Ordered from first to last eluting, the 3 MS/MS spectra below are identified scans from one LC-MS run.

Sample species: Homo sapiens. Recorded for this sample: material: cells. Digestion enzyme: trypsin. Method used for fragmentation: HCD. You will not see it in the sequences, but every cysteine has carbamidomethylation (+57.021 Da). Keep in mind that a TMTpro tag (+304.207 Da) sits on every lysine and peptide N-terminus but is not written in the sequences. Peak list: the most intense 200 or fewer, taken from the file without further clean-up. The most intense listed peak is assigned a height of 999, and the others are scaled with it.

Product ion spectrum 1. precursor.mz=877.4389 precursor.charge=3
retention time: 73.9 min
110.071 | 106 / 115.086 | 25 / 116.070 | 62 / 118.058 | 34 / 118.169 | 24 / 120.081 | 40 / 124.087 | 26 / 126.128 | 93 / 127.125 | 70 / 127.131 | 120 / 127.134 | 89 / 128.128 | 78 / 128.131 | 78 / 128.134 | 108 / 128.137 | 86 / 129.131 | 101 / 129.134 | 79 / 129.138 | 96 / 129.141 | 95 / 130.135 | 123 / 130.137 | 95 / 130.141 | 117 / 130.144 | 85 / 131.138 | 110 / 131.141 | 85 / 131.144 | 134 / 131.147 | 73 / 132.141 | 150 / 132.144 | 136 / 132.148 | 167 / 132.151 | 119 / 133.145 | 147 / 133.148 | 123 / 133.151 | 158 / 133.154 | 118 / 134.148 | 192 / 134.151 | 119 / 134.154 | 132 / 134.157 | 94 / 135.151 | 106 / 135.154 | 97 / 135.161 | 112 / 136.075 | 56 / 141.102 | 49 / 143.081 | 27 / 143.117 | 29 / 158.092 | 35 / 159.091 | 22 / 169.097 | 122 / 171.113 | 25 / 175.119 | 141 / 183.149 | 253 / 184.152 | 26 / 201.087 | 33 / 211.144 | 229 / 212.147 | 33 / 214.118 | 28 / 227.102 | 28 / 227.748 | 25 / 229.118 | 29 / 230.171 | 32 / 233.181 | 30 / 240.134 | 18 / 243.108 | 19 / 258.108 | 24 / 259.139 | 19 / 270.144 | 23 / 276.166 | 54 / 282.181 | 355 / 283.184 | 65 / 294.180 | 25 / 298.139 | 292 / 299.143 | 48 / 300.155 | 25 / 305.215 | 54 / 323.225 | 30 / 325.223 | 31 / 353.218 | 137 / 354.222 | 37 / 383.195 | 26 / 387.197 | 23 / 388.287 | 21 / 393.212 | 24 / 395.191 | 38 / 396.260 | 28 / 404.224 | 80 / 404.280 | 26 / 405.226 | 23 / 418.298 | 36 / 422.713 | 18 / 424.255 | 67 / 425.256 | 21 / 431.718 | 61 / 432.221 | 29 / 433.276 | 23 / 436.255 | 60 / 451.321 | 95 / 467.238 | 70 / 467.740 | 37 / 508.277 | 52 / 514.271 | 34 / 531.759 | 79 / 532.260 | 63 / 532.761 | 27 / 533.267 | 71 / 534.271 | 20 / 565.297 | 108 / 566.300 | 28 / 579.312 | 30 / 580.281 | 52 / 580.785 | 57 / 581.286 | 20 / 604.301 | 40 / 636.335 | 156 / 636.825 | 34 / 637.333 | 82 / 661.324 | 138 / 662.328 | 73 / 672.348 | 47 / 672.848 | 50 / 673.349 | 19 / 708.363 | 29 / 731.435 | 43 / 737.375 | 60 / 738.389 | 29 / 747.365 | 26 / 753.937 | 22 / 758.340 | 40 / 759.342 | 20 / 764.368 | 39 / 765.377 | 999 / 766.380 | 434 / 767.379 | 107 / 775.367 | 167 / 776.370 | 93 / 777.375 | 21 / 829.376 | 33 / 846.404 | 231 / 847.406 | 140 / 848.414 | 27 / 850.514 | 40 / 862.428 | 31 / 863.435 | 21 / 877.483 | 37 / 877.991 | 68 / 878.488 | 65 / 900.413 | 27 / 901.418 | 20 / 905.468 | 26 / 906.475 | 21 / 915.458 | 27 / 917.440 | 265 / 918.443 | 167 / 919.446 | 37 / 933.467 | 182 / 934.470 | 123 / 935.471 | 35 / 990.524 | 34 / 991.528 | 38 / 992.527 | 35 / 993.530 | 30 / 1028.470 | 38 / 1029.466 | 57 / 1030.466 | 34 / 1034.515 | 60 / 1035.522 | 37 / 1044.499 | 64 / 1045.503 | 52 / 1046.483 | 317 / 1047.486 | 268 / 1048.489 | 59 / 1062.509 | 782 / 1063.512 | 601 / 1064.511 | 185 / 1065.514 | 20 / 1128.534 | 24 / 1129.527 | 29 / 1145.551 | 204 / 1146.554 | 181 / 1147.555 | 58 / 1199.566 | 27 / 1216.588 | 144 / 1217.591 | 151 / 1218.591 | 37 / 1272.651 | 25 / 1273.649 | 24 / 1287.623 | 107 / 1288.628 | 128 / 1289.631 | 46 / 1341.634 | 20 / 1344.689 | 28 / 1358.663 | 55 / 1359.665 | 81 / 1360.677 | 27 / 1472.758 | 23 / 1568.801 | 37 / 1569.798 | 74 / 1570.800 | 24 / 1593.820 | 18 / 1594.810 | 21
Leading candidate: MEAEPAEPLAAAVEAANGAEQTR
Certainty: 99%
Competing matches: none close
Formula: C104[13C]7H181N29[15N]2O40S
Monoisotopic mass: 2629.2978 Da
Measured neutral mass: 2629.295 Da
Annotation:
internal AA-CO	115.086
tag reporter	126.128
tag reporter	127.125
tag reporter	127.131
tag reporter	127.134
tag reporter	128.128
tag reporter	128.131
tag reporter	128.134
tag reporter	128.137
tag reporter	129.131
tag reporter	129.134
tag reporter	129.138
tag reporter	129.141
tag reporter	130.135
tag reporter	130.137
tag reporter	130.141
tag reporter	130.144
tag reporter	131.138
tag reporter	131.141
tag reporter	131.144
tag reporter	131.147
tag reporter	132.141
tag reporter	132.144
tag reporter	132.148
tag reporter	132.151
tag reporter	133.145
tag reporter	133.148
tag reporter	133.151
tag reporter	133.154
tag reporter	134.148
tag reporter	134.151
tag reporter	134.154
tag reporter	134.157
tag reporter	135.151
tag reporter	135.154
tag reporter	135.161
internal PA-CO	141.102
internal AA	143.081
internal AV-CO	143.117
y1-NH3	158.092
internal PA	169.097
internal AV	171.113
y1	175.119
internal PL-CO	183.149
internal PL-CO iso1	184.152
internal EA	201.087
internal PL	211.144
internal PL iso1	212.147
internal AAA	214.118
internal EP	227.102
internal VE	229.118
internal ANG	243.108
internal EQ	258.108
y2-NH3	259.139
y2	276.166
internal PLA	282.181
internal PLA iso1	283.184
internal AEP	298.139
internal AEP iso1	299.143
internal AVE	300.155
cleaved tag	305.215
internal PLAA	353.218
internal PLAA iso1	354.222
y3-NH3	387.197
internal PAEP	395.191
y3	404.224
y3 iso1	405.226
internal PLAAA	424.255
internal PLAAA iso1	425.256
b1	436.255
internal PAEPL	508.277
y4	533.267
y4 iso1	534.271
b2	565.297
b2 iso1	566.300
internal PAEPLA	579.312
y5	604.301
b3	636.335
b3 iso1	637.333
y6	661.324
y6 iso1	662.328
b4-H2O	747.365
y7-NH3	758.340
y7-NH3 iso1	759.342
b4	765.377
b4 iso1	766.380
b4 iso2	767.379
y7	775.367
y7 iso1	776.370
y7 iso2	777.375
y8-NH3	829.376
y8	846.404
y8 iso1	847.406
y8 iso2	848.414
b5	862.428
b5 iso1	863.435
y9-NH3	900.413
y9-NH3 iso1	901.418
a6	905.468
a6 iso1	906.475
b6-H2O	915.458
y9	917.440
y9 iso1	918.443
y9 iso2	919.446
b6	933.467
b6 iso1	934.470
b6 iso2	935.471
y10-H2O	1028.470
y10-NH3	1029.466
y10-NH3 iso1	1030.466
a7	1034.515
a7 iso1	1035.522
b7-H2O	1044.499
b7-H2O iso1	1045.503
y10	1046.483
y10 iso1	1047.486
y10 iso2	1048.489
b7	1062.509
b7 iso1	1063.512
b7 iso2	1064.511
b7 iso3	1065.514
y11-NH3	1128.534
y11-NH3 iso1	1129.527
y11	1145.551
y11 iso1	1146.554
y11 iso2	1147.555
y12-NH3	1199.566
y12	1216.588
y12 iso1	1217.591
y12 iso2	1218.591
b9	1272.651
b9 iso1	1273.649
y13	1287.623
y13 iso1	1288.628
y13 iso2	1289.631
y14-NH3	1341.634
y14	1358.663
y14 iso1	1359.665
y14 iso2	1360.677
y16	1568.801

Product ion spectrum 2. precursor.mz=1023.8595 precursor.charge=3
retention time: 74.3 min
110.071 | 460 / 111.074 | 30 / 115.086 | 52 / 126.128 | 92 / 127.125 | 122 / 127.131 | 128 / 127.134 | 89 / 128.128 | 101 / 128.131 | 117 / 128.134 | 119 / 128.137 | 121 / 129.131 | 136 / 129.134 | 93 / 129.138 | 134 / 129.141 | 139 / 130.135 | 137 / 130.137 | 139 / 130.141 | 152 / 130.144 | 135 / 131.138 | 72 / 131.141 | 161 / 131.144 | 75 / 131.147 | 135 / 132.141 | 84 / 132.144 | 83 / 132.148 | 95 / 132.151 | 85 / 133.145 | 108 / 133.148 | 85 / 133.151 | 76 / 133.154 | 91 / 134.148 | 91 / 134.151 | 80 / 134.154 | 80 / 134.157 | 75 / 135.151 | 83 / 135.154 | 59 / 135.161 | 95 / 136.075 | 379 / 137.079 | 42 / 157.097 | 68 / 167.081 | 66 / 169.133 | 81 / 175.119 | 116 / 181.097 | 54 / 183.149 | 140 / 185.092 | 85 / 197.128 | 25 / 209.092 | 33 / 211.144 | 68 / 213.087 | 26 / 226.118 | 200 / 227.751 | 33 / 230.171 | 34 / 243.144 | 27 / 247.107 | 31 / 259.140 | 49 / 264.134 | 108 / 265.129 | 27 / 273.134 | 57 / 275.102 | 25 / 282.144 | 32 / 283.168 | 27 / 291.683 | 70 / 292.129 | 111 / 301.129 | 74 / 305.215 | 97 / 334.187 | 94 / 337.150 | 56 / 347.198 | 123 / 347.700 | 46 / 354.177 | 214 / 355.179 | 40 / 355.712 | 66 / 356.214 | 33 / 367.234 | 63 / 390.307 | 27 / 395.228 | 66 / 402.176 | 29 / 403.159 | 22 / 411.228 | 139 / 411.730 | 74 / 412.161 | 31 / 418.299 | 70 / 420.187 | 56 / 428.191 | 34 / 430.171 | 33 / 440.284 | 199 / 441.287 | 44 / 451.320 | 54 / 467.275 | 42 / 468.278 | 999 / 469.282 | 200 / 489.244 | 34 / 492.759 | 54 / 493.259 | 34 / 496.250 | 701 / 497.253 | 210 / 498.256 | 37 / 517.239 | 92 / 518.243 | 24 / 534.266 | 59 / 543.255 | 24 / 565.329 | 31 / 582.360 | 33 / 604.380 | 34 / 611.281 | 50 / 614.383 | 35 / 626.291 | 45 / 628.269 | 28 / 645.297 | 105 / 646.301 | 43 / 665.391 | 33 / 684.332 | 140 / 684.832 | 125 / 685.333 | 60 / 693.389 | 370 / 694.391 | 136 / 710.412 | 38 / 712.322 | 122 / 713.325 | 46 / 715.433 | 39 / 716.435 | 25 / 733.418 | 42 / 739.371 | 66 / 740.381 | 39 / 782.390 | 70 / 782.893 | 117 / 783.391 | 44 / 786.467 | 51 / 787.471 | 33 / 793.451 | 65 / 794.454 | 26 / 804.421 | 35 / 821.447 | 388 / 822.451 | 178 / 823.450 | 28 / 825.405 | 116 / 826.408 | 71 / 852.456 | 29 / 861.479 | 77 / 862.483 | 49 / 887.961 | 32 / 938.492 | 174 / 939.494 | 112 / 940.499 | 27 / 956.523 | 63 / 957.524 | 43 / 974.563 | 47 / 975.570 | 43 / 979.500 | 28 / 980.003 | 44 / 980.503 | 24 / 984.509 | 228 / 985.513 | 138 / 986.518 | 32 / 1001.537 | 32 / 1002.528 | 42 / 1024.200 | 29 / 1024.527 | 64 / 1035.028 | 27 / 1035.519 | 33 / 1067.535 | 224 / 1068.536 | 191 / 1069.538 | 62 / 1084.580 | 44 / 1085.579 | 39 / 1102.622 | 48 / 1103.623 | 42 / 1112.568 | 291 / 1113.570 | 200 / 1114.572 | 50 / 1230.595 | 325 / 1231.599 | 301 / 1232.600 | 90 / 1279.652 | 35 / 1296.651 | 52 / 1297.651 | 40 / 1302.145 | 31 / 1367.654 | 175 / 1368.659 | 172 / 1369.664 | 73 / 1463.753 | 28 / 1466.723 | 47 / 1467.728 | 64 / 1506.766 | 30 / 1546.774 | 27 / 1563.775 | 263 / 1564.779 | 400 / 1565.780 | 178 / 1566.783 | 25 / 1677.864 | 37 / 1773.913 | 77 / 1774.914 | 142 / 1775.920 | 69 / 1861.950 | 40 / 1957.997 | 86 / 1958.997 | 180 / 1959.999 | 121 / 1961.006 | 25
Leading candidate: YPQQYQPSPLPVHYELLTDGYTR
Certainty: 99%
Competing matches: none close
Formula: C136[13C]7H210N32[15N]2O41
Monoisotopic mass: 3068.5568 Da
Measured neutral mass: 3068.557 Da
Annotation:
immonium H	110.071
immonium H iso1	111.074
tag reporter	126.128
tag reporter	127.125
tag reporter	127.131
tag reporter	127.134
tag reporter	128.128
tag reporter	128.131
tag reporter	128.134
tag reporter	128.137
tag reporter	129.131
tag reporter	129.134
tag reporter	129.138
tag reporter	129.141
tag reporter	130.135
tag reporter	130.137
tag reporter	130.141
tag reporter	130.144
tag reporter	131.138
tag reporter	131.141
tag reporter	131.144
tag reporter	131.147
tag reporter	132.141
tag reporter	132.144
tag reporter	132.148
tag reporter	132.151
tag reporter	133.145
tag reporter	133.148
tag reporter	133.151
tag reporter	133.154
tag reporter	134.148
tag reporter	134.151
tag reporter	134.154
tag reporter	134.157
tag reporter	135.151
tag reporter	135.154
tag reporter	135.161
immonium Y	136.075
immonium Y iso1	137.079
internal PS-CO	157.097
internal PS-H2O	167.081
internal PV-CO	169.133
y1	175.119
internal PL-CO	183.149
internal PS	185.092
internal PV	197.128
internal PL	211.144
internal PQ	226.118
y2-NH3	259.140
internal QY-CO	264.134
internal HY-CO	273.134
internal PSP	282.144
internal QY	292.129
internal HY	301.129
cleaved tag	305.215
internal PVH	334.187
internal PQQ	354.177
internal PQQ iso1	355.179
internal PSPL	395.228
internal HYE-H2O	412.161
internal QQY	420.187
internal HYE	430.171
a1	440.284
a1 iso1	441.287
b1	468.278
b1 iso1	469.282
y4	496.250
internal PVHY	497.253
internal PVHY iso1	498.256
internal PQQY	517.239
internal PQQY iso1	518.243
y9^2+	534.266
internal HYEL	543.255
b2	565.329
y5	611.281
internal PVHYE	626.291
internal PQQYQ	645.297
internal PQQYQ iso1	646.301
a3	665.391
y11^2+	684.332
y11^2+ iso1	684.832
y11^2+ iso2	685.333
b3	693.389
b3 iso1	694.391
y6	712.322
y6 iso1	713.325
internal PVHYEL	739.371
internal PVHYEL iso1	740.381
y13^2+	782.390
y13^2+ iso1	782.893
y13^2+ iso2	783.391
a4	793.451
a4 iso1	794.454
b4-NH3	804.421
b4	821.447
b4 iso1	822.451
b4 iso2	823.450
y7	825.405
y7 iso1	826.408
y8	938.492
y8 iso1	939.494
y8 iso2	940.499
y17^2+	979.500
y17^2+ iso1	980.003
y17^2+ iso2	980.503
b5	984.509
b5 iso1	985.513
b5 iso2	986.518
y18-NH3^2+	1035.028
y9	1067.535
y9 iso1	1068.536
y9 iso2	1069.538
b6	1112.568
b6 iso1	1113.570
b6 iso2	1114.572
y10	1230.595
y10 iso1	1231.599
y10 iso2	1232.600
b8	1296.651
b8 iso1	1297.651
y11	1367.654
y11 iso1	1368.659
y11 iso2	1369.664
y12	1466.723
y12 iso1	1467.728
y13	1563.775
y13 iso1	1564.779
y13 iso2	1565.780
y13 iso3	1566.783
y15	1773.913
y15 iso1	1774.914
y15 iso2	1775.920
y17	1957.997
y17 iso1	1958.997
y17 iso2	1959.999
y17 iso3	1961.006

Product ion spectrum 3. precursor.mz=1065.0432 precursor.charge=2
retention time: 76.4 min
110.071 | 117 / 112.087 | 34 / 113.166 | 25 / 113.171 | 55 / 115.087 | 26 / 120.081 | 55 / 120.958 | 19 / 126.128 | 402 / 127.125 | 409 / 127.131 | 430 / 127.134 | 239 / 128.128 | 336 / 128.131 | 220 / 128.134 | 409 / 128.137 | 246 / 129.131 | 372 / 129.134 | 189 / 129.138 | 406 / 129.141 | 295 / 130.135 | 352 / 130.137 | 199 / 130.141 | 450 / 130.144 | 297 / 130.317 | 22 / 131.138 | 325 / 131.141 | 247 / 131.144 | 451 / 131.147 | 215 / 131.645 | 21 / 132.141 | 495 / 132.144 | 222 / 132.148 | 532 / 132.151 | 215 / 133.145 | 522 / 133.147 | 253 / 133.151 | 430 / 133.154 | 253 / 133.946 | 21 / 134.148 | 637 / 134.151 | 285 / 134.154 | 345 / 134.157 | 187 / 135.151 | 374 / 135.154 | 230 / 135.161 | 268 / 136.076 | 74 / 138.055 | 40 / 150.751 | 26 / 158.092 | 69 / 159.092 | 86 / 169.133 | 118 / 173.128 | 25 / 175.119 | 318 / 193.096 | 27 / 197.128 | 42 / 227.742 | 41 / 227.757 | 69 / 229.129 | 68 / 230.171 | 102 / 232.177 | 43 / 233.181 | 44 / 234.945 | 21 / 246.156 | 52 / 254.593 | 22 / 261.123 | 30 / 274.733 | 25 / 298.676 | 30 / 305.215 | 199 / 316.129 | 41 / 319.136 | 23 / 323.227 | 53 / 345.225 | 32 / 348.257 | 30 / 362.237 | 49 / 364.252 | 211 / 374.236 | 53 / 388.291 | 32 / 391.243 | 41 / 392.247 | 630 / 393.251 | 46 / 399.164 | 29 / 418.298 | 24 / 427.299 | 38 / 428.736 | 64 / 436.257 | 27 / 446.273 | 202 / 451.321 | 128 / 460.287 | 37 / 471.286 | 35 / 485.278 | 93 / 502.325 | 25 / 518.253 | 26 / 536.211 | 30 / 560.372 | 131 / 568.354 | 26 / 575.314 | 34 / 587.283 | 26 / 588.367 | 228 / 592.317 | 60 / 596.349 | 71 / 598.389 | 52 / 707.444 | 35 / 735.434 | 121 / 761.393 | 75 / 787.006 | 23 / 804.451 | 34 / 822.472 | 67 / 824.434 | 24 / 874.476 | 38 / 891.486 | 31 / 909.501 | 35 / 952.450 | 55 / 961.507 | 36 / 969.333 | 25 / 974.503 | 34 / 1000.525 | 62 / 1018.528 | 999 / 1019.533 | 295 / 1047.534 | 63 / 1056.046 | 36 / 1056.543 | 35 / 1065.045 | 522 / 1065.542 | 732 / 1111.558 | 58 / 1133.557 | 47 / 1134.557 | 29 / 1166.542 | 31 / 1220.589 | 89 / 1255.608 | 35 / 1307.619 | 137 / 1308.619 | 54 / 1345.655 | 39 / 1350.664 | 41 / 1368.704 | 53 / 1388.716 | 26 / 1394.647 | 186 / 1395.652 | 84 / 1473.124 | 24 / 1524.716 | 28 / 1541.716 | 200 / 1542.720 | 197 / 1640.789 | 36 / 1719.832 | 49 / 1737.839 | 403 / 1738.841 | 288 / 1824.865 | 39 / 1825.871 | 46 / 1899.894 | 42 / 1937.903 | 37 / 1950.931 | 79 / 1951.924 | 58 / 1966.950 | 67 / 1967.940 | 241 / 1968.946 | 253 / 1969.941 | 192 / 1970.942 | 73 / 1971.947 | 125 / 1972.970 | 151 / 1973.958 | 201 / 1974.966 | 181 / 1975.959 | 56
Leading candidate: SPVFSSSDGSLWETVAR
Certainty: 99%
Competing matches: none close
Formula: C88[13C]7H146N22[15N]2O31
Monoisotopic mass: 2128.0761 Da
Measured neutral mass: 2128.072 Da
Annotation:
immonium R-NH3	112.087
immonium F	120.081
tag reporter	126.128
tag reporter	127.125
tag reporter	127.131
tag reporter	127.134
tag reporter	128.128
tag reporter	128.131
tag reporter	128.134
tag reporter	128.137
tag reporter	129.131
tag reporter	129.134
tag reporter	129.138
tag reporter	129.141
tag reporter	130.135
tag reporter	130.137
tag reporter	130.141
tag reporter	130.144
tag reporter	131.138
tag reporter	131.141
tag reporter	131.144
tag reporter	131.147
tag reporter	132.141
tag reporter	132.144
tag reporter	132.148
tag reporter	132.151
tag reporter	133.145
tag reporter	133.147
tag reporter	133.151
tag reporter	133.154
tag reporter	134.148
tag reporter	134.151
tag reporter	134.154
tag reporter	134.157
tag reporter	135.151
tag reporter	135.154
tag reporter	135.161
y1-NH3	158.092
immonium W	159.092
internal PV-CO	169.133
y1	175.119
internal PV	197.128
y2-NH3	229.129
y2	246.156
cleaved tag	305.215
internal WE	316.129
y3	345.225
a1	364.252
b1	392.247
b1 iso1	393.251
y4	446.273
b2-H2O	471.286
a3	560.372
y5	575.314
b3	588.367
a4	707.444
b4	735.434
y6	761.393
b5-H2O	804.451
b5	822.472
y7	874.476
b6-H2O	891.486
b6	909.501
y8	961.507
y9-H2O	1000.525
y9	1018.528
y9 iso1	1019.533
precursor-H2O^2+	1056.046
precursor-H2O^2+ iso1	1056.543
precursor^2+	1065.045
precursor^2+ iso1	1065.542
b8	1111.558
y10	1133.557
y10 iso1	1134.557
y11	1220.589
b10	1255.608
y12	1307.619
y12 iso1	1308.619
b11	1368.704
y13	1394.647
y13 iso1	1395.652
y14	1541.716
y14 iso1	1542.720
y15	1640.789
y16-H2O	1719.832
y16	1737.839
y16 iso1	1738.841